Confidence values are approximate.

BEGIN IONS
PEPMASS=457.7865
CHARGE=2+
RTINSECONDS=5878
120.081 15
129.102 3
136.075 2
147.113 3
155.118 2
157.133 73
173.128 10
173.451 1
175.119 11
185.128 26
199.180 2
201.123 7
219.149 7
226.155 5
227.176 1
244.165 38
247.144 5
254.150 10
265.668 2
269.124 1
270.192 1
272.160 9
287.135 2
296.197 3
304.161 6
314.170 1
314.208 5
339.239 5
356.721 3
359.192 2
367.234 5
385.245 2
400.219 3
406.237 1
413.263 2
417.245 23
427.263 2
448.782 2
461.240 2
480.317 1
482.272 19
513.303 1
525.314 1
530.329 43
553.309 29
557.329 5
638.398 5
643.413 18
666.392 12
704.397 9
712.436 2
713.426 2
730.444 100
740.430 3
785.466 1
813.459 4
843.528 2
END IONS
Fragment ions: 175.119 y1, 304.161 y2, 417.245 y3, 530.329 y4, 265.668 y4^2+, 643.413 y5, 730.444 y6, 843.528 y7, 185.128 b2, 272.160 b3, 385.245 b4, 287.135 y2-17, 400.219 y3-17, 513.303 y4-17, 712.436 y6-18, 356.721 y6-18^2+, 413.263 y7-18^2+, 254.150 b3-18, 367.234 b4-18, 480.317 b5-18, 157.133 a2, 244.165 a3, 448.782 parent-18^2+, 173.128 int. LS-28, 199.180 int. LL-28, 201.123 int. LS, 227.176 int. LL, 296.197 int. LSL-18, 314.208 int. LSL
Putative peptide: ALSLLLER
Confidence: confident, 99%
Alternatives: nothing close
Modified residues: none; Elemental formula: C41H75N11O12; Calculated monoisotopic mass: 913.5597 Da; Precursor error: -1.3 ppm; Explained intensity: 74%; Bond coverage: 7 of 7
Probable co-eluting peptide: RLPDAIFVVDPK (3+), giving 147.113 y1, 270.192 b2, 359.192 y3, 482.272 b4, 553.309 b5, 557.329 y5, 666.392 b6, 704.397 y6, 813.459 b7

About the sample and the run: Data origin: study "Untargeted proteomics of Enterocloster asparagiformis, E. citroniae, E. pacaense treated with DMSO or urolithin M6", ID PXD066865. Protease for the digest: trypsin. The peptides were measured on Orbitrap Fusion.